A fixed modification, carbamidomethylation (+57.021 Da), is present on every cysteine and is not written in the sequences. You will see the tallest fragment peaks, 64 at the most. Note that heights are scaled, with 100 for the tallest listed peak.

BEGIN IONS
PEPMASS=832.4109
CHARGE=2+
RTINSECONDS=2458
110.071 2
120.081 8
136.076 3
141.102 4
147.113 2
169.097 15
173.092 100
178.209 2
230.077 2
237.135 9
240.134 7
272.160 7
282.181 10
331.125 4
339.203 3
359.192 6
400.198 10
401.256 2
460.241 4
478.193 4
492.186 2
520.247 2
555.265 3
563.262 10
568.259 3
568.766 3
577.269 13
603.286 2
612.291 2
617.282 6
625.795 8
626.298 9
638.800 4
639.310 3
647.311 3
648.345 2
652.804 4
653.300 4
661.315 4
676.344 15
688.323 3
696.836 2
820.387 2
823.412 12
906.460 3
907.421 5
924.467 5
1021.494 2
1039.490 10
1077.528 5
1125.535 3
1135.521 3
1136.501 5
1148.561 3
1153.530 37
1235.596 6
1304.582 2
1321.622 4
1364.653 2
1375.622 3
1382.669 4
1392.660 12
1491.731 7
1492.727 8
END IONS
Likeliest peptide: VHYYIFTDNPAAVPG
Match probability: 99%
Modified residues: none | Chemical formula: C79H110N18O22 | Matched intensity: 83% | Cleavages seen: 12 of 14 | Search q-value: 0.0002 | Stretches of unproven order: V1-H2, P14-G15
Matched peaks:
  110.071 Imm-H
  120.081 Imm-F
  136.076 Imm-Y
  141.102 internal PA-CO
  169.097 internal PA
  173.092 y2
  230.077 internal DN
  237.135 b2
  240.134 internal PAA
  272.160 y3
  331.125 internal TDN
  339.203 internal PAAV
  400.198 b3
  478.193 internal FTDN
  520.247 b8^2
  563.262 b4
  568.259 b9-H2O^2
  568.766 b9-H2O^2+i
  577.269 b9^2
  617.282 b10-NH3^2
  625.795 b10^2
  626.298 b10^2+i
  648.345 a5
  652.804 b11-NH3^2
  653.300 b11-NH3^2+i
  661.315 b11^2
  676.344 b5
  688.323 b12-NH3^2
  696.836 b12^2
  823.412 b6
  924.467 b7
  1039.490 b8
  1125.535 a9
  1135.521 b9-H2O
  1136.501 b9-NH3
  1153.530 b9
  1321.622 b11
  1364.653 a12
  1375.622 b12-NH3
  1392.660 b12
  1491.731 b13
  1492.727 b13+i

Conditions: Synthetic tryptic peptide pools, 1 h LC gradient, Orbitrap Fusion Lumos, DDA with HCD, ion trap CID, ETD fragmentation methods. Sample details: run type: standard; material: synthetic tryptic peptide pool. Fragmentation was done with HCD. No biological sample was used; the peptides were synthesised.